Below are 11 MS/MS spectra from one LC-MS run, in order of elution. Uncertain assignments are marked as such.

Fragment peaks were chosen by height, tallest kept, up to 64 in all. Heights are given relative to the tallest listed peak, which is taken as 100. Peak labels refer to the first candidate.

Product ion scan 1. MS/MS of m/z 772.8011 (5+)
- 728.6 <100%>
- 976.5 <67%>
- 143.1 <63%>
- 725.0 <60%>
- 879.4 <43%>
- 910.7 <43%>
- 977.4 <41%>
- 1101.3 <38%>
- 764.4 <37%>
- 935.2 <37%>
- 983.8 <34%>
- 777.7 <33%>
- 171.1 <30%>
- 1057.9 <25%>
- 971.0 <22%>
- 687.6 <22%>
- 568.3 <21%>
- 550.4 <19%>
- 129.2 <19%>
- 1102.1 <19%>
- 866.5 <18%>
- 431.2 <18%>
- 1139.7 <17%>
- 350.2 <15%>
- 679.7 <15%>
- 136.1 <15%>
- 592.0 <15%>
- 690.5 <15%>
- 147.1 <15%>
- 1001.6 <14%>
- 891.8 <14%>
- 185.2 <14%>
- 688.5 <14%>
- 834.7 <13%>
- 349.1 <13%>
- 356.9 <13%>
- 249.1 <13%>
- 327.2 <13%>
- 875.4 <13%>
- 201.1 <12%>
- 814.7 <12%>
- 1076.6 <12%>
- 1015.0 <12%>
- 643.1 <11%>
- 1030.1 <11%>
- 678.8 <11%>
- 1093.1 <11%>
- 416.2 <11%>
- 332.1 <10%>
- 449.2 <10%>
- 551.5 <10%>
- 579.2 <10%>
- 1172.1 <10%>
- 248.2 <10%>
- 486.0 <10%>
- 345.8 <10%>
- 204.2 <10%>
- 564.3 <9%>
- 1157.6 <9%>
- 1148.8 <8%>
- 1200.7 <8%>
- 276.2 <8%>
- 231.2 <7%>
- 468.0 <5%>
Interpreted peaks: no ion series assigned
Putative peptide: unassigned

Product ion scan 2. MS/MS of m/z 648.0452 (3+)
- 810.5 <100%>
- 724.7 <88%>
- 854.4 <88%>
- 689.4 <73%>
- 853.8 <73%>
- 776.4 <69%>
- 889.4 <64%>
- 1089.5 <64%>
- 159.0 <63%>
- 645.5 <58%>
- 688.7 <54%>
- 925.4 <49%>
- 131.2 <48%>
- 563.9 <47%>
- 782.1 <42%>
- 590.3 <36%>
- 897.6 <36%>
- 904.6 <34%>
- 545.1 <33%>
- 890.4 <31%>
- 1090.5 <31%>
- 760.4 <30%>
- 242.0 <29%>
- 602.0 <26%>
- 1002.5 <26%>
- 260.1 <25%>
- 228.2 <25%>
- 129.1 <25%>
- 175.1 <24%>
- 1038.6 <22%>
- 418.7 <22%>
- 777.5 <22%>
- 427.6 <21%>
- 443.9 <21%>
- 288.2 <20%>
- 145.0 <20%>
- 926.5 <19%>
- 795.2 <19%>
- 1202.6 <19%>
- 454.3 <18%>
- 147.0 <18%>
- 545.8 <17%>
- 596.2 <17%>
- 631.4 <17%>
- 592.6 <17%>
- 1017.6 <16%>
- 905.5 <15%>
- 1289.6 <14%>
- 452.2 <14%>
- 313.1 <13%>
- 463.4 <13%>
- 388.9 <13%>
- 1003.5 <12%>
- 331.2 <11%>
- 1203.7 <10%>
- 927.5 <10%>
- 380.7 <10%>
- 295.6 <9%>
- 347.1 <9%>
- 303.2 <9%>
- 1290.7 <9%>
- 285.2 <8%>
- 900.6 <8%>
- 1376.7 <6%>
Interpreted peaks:
147.0: y1 +K
590.3: y5
295.6: y5(2+)
689.4: y6 +V
776.4: y7 +S
388.9: y7(2+)
904.6: y8 +Q
1017.6: y9 +L
545.1: y10(2+) +A
900.6: y16(2+)
854.4: b8
925.4: b9 +A
463.4: b9(2+)
1038.6: b10 +L
129.1: y1-H2O
454.3: b9-H2O(2+)
228.2: a3
777.5: y7+i
905.5: y8+i
926.5: b9+i
Putative peptide: AALLRNNTALQSVSLRSK
ID confidence: 90%
Precursor mass error: +0.9 ppm | Bonds covered: 8 of 17 | Protein: Rho guanine nucleotide exchange factor 2 (Arhgef2, Q60875)

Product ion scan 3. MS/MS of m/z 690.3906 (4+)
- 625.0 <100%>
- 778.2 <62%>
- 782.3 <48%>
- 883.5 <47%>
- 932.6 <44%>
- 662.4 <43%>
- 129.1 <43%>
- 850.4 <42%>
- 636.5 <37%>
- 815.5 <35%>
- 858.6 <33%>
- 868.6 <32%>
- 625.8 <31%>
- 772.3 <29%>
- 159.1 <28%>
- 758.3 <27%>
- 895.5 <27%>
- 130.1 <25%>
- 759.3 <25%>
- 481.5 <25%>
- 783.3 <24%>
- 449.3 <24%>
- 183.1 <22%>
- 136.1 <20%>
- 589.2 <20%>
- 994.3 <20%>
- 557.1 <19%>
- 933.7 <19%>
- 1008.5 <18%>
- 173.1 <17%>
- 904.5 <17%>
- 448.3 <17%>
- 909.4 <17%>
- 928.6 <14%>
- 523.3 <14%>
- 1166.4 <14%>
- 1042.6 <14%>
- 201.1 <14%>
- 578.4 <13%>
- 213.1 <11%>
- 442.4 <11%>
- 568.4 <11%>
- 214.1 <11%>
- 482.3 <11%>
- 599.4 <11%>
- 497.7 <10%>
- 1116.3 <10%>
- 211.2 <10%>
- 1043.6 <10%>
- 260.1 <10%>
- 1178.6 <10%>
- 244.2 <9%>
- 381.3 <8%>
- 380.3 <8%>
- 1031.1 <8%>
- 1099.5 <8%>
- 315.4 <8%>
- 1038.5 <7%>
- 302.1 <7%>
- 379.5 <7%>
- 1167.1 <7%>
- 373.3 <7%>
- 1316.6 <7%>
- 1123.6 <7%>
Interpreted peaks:
523.3: y4
782.3: y6 +QM
895.5: y7 +L
448.3: y7(2+)
994.3: y8 +V
497.7: y8(2+)
1316.6: y11 +PPQ
850.4: y24(3+)
211.2: b2 +LP
625.0: b13(2+)
449.3: b14(3+) +P
589.2: b18(3+)
932.6: b19(2+) +V
129.1: y1-H2O
636.5: y5-H2O
815.5: a8
183.1: a2 or b4(2+)
883.5: b18(2+) or b9-NH3
136.1: Imm-Y
783.3: y6+i
Putative peptide: LPPGRKPPGPPPGPPPPQVLQMYGRK
ID confidence: 90%
Precursor mass error: +2.5 ppm | Bonds covered: 8 of 25 | Protein: WW domain-binding protein 11 (Wbp11, Q923D5)

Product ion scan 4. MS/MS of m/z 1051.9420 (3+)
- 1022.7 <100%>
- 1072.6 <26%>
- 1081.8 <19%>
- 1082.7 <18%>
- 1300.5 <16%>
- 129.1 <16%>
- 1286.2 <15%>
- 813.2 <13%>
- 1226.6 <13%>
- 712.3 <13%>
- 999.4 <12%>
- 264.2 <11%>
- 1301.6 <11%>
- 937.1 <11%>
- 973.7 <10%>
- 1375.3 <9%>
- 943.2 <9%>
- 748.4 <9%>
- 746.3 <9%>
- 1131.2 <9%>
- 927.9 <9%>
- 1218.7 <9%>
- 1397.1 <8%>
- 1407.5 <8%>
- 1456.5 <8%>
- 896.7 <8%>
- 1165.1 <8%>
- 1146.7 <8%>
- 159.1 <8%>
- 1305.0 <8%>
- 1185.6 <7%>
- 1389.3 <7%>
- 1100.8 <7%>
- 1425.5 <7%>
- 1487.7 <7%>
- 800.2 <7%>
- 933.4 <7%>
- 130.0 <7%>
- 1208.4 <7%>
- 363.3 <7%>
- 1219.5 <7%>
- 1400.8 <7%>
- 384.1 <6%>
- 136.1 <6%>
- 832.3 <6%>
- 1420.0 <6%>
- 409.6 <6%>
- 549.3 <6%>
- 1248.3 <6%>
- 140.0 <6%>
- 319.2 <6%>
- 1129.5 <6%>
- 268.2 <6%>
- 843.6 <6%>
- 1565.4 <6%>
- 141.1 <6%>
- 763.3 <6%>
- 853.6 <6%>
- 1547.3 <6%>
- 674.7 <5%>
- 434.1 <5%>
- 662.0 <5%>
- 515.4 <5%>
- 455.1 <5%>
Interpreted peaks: no ion series assigned
Putative peptide: unknown

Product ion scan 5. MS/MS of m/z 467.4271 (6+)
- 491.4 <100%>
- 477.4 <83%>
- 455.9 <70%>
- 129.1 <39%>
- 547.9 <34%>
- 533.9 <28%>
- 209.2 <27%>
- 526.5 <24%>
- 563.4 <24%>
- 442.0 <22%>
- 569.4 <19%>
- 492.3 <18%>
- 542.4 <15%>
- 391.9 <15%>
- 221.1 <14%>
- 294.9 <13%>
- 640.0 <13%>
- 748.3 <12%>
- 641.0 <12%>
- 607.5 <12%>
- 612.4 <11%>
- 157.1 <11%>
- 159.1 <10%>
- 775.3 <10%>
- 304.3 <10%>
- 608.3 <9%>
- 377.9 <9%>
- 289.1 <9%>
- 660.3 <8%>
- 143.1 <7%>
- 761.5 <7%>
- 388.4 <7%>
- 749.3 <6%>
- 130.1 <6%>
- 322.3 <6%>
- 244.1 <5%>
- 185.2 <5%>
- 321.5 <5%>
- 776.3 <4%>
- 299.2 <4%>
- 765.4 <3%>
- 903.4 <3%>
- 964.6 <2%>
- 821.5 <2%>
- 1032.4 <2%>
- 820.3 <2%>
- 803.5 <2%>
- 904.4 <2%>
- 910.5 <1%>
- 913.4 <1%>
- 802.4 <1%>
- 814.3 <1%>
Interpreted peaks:
547.9: y5
442.0: b7
526.5: b14(2+)
640.0: b16(2+) or y13(2+)
159.1: Imm-W
Putative peptide: AGGAGAGAAAGALRLLWGSLFGGGLVDSAKK
ID confidence: 50%

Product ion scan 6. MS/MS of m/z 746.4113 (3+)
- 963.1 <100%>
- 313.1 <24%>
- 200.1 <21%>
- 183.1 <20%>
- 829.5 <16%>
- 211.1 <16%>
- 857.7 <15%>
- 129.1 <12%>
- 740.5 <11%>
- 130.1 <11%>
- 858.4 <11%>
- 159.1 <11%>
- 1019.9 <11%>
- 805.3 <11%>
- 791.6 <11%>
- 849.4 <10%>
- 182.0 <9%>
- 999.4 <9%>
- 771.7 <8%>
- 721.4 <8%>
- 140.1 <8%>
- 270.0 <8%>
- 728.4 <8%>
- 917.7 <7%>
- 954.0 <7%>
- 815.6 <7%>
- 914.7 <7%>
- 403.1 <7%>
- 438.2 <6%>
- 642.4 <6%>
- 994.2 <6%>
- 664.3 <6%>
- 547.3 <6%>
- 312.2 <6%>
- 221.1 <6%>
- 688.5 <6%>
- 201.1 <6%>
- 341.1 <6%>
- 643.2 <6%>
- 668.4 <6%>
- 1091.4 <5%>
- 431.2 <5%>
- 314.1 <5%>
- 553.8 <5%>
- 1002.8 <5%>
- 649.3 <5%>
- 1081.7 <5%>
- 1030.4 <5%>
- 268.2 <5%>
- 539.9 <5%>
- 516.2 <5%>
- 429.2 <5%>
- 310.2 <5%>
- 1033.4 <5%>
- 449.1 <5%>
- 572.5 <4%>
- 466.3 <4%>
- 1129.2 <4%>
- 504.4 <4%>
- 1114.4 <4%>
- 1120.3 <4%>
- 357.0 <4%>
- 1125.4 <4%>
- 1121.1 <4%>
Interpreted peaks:
449.1: y5
649.3: y7 +AE
805.3: y9 +GV
516.2: y11(2+) +II
829.5: y16(2+)
857.7: y17(2+) +G
914.7: y18(2+) +I
963.1: y19(2+) +P
1019.9: y20(2+) +I
200.1: b2 +QA
313.1: b3 +I
129.1: y1-H2O
431.2: y5-H2O
182.0: b2-H2O
849.4: y17-NH3(2+) or y17-H2O(2+)
740.5: parent-H2O(3+)
Putative peptide: QAIPIGLQNRDIIGVAETGSGK
ID confidence: 90%
Precursor mass error: -2.4 ppm | Bonds covered: 9 of 21 | Protein: Probable ATP-dependent RNA helicase DDX23 (Ddx23, D3Z0M9)

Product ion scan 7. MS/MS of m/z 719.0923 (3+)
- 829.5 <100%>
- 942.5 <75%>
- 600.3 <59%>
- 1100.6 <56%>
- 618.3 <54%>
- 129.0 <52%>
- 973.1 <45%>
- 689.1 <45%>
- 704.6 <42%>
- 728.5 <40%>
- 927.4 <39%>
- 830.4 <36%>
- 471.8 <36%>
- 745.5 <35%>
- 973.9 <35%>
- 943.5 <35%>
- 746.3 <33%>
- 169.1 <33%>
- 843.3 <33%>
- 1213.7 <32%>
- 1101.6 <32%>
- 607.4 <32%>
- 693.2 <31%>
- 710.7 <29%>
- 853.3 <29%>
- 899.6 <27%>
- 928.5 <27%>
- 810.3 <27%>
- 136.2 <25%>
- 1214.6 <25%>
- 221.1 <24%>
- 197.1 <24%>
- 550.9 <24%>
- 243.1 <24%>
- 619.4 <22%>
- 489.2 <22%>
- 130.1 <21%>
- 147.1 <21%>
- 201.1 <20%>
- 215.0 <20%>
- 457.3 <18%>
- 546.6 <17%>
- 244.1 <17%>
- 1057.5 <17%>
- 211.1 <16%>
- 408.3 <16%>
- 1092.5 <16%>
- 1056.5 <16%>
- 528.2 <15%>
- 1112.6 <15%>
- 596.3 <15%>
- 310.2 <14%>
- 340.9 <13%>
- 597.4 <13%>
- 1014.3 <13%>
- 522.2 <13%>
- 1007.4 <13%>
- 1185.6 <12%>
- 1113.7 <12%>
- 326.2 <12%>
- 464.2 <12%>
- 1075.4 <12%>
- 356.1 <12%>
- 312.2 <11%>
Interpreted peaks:
147.1: y1 +K
600.3: y6
728.5: y7 +K
829.5: y8 +T
1112.6: y11 +GII
843.3: b9
522.2: b11(2+) +VT
1100.6: b12 +G
550.9: b12(2+)
129.0: y1-H2O
201.1: y2-NH3
457.3: y14(3+) or b4-NH3
471.8: b10(2+) or y9(2+)
607.4: y12(2+) or b13(2+)
942.5: y9 or b10
1213.7: y12 or b13
830.4: y8+i
1101.6: b12+i
1113.7: y11+i
Putative peptide: GFLRGVVGGVTGIITKPVEGAK
ID confidence: 90%
Precursor mass error: +1.2 ppm | Bonds covered: 7 of 21 | Protein: Intermembrane lipid transfer protein VPS13C (Vps13c, Q8BX70)

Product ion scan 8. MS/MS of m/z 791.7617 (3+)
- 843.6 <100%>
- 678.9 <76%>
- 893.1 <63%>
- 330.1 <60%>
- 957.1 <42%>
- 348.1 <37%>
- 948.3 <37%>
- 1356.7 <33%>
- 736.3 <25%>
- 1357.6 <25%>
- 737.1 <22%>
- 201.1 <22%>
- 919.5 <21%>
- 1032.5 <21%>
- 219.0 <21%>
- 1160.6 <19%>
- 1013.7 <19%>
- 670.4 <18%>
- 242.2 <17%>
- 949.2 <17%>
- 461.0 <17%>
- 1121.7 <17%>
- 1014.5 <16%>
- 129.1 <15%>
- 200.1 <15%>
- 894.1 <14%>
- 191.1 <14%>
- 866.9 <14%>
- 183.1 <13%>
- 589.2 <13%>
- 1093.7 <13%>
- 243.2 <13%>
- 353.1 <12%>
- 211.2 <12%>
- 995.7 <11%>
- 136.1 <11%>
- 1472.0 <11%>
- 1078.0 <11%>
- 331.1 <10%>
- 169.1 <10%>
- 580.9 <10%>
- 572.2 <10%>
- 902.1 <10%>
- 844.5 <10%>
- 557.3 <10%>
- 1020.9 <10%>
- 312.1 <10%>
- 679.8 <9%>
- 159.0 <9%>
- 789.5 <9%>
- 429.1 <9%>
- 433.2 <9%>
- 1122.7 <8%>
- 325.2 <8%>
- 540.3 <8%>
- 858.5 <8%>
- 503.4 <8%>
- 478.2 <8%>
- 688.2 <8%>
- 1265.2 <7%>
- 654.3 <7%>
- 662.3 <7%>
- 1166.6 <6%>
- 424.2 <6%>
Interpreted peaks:
503.4: y4
919.5: y8
1032.5: y9 +L
1160.6: y10 +Q
580.9: y10(2+)
1356.7: y12 +PV
678.9: y12(2+)
736.3: y13(2+) +D
843.6: y15(2+) +TL
893.1: y16(2+) +V
957.1: y17(2+) +Q
1013.7: y18(2+) +L
1078.0: y19(2+) +E
1121.7: y20(2+) +S
219.0: b2 +MS
348.1: b3 +E
461.0: b4 +L
589.2: b5 +Q
688.2: b6 +V
789.5: b7 +T
129.1: y1-H2O
201.1: b2-H2O
330.1: b3-H2O
662.3: b12-H2O(2+)
433.2: a4
1357.6: y12+i
Putative peptide: MSELQVTLDPVQLESSLLRSK
ID confidence: 99%
Precursor mass error: +0.5 ppm | Bonds covered: 13 of 20 | Protein: Microtubule-actin cross-linking factor 1, isoforms 1/2/3/4 (Macf1, Q9QXZ0)

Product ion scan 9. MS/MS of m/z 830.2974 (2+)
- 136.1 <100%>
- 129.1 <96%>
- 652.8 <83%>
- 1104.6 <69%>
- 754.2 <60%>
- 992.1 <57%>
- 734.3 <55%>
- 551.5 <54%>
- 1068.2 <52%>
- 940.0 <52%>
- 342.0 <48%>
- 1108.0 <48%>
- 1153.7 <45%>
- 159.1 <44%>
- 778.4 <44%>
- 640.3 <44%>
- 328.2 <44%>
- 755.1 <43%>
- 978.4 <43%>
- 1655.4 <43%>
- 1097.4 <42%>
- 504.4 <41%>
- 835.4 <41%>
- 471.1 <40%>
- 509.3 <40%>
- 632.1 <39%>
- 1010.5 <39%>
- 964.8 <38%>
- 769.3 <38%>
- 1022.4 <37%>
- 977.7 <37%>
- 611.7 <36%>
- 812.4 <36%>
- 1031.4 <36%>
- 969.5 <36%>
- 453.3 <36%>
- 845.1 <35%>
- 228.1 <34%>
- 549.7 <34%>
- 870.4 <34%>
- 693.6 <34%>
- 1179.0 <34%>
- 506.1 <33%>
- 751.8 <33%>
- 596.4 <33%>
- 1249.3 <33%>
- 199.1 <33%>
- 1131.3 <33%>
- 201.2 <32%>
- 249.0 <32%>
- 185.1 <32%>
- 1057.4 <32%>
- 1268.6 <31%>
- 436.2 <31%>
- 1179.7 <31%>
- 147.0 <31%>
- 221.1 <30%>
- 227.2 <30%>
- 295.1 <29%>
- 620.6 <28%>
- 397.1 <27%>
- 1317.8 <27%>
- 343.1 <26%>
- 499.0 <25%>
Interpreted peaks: no ion series assigned
Putative peptide: none found

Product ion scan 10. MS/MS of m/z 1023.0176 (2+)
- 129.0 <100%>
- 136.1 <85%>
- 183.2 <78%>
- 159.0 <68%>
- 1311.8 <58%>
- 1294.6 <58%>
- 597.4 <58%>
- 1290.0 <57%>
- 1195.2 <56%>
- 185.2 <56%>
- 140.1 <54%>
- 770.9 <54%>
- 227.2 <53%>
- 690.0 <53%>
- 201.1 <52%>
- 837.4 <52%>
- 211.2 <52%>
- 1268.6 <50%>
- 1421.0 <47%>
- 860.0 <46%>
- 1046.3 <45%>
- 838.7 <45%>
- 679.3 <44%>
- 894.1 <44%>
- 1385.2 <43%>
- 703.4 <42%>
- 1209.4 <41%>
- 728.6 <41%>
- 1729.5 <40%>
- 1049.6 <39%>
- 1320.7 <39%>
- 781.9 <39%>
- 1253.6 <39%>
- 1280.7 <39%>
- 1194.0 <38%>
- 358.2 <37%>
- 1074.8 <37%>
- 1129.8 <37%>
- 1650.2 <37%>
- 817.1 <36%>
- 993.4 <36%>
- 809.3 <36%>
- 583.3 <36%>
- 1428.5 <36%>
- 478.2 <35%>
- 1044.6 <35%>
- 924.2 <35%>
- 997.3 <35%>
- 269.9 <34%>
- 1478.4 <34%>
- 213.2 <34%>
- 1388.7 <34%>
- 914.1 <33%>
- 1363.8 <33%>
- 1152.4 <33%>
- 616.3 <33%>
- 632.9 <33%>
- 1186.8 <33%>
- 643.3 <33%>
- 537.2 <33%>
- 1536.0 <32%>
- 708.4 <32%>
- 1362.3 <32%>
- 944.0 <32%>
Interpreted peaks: no ion series assigned
Putative peptide: unknown

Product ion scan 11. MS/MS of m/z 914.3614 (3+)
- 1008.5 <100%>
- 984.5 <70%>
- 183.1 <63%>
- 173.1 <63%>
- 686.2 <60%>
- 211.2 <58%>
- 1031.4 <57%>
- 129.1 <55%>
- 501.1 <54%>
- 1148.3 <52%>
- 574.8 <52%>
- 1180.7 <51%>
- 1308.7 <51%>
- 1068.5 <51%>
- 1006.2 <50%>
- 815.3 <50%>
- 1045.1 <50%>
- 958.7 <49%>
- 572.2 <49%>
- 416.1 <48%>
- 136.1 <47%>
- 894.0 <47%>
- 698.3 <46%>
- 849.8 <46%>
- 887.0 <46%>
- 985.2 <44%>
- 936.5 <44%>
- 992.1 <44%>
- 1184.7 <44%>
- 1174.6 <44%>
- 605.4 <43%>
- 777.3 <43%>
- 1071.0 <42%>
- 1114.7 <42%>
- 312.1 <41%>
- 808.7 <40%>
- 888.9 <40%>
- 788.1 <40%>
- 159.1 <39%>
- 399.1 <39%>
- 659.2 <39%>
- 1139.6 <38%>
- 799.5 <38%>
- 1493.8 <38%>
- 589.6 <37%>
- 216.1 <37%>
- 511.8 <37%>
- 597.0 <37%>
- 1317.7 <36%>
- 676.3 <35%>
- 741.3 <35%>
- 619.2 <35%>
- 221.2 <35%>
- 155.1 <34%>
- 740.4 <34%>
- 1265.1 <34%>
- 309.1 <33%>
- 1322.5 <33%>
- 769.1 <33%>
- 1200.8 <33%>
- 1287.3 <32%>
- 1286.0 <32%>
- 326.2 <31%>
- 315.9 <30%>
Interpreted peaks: no ion series assigned
Putative peptide: unassigned

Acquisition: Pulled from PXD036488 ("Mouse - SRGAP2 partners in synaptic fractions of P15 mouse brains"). Species sampled: Mus musculus. Sample details: strain: Swiss; material: brain synaptic membrane fraction; time: postnatal day 15; extract: co-immunoprecipitation, on-bead tryptic digest. Cleavage enzyme: trypsin. Spectra were acquired by HCD fragmentation; the instrument was Orbitrap Fusion. Expect fragment mass errors of up to 0.5 m/z.